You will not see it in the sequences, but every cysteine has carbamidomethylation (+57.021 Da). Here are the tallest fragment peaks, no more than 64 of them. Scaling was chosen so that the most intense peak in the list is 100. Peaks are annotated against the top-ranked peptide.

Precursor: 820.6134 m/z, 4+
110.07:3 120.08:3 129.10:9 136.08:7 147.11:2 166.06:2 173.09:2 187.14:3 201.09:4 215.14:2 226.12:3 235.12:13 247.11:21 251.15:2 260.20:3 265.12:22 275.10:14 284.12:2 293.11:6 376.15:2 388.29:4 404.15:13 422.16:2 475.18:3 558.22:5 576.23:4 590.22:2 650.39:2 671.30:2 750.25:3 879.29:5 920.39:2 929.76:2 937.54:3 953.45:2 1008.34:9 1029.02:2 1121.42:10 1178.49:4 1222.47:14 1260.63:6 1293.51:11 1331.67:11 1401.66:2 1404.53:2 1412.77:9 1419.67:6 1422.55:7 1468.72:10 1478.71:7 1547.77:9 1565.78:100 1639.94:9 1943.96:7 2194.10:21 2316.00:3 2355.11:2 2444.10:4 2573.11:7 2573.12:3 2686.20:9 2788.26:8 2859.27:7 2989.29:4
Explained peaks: y1 (147.11) | y2 (260.20) | y3 (388.29) | y5 (650.39) | y8 (937.54) | y10 (1260.63) | y11 (1331.67) | y12 (1468.72) | y13 (1565.78) | y21 (2573.11) | y22 (2686.20) | y23^3 (929.76) | b2 (293.11) | b3 (422.16) | y1-18 (129.10) | y13-18 (1547.77) | b2-18 (275.10) | b3-18 (404.15) | b4-18 (475.18) | b5-18 (576.23) | a2 (265.12) | internal-AT (173.09) | internal-TL-28 (187.14) | internal-EA (201.09) | internal-TL (215.14) | internal-PH (235.12) | H immonium (110.07) | F immonium (120.08) | Y immonium (136.08)
Ranked matches:
1) EYEATLEECCAKDDPHACYSTVFDKLK, 99%
PTMs: only the fixed ones; Elemental formula: C140H211N35O50S3; Calculated monoisotopic mass: 3278.4206 Da; Explained intensity: 58%; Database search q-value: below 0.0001; Source protein: Albumin (ALB, P02769); Location: 375-401; Organism: Bos taurus; Residues whose order the peaks leave open: E1-Y2, E7-D14, C18-Y19, S20-V22, F23-D24

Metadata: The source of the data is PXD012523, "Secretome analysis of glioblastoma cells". Sampled organism(s): Homo sapiens. Sample conditions: strain: LN308 glioblastoma cell line; material: conditioned medium (secretome); medium: serum-free DMEM; extract: ethanol-precipitated proteins, tryptic digest. The digestion used trypsin. Mass spectrometer: Q Exactive.